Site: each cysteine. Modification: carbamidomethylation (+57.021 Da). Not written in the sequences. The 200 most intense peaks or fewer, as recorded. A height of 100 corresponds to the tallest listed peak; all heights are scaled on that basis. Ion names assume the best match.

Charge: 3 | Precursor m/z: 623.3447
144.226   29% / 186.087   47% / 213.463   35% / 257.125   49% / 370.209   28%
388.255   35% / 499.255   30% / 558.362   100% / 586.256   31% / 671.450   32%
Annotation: [(388.255, "y3"), (558.362, "y5"), (671.450, "y6"), (186.087, "b2"), (257.125, "b3"), (370.209, "b4"), (499.255, "b5"), (586.256, "int PEIMD")]
Likeliest peptide: NAAIEPEIMDLIAVLQK 0.90
PTMs: none; Theoretical neutral mass: 1867.0125 Da; Explained intensity: 85%; Bonds covered: 7 of 16; Neutral mass: 1867.012 Da; Stretches of unproven order: N1-A2, P6-L11, A13-V14, L15-K17

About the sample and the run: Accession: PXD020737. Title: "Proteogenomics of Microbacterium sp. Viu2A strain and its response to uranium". The specimen is from Microbacterium sp. Recorded for this sample: strain: Viu2A. The digesting enzyme was trypsin. Spectra from Q Exactive HF.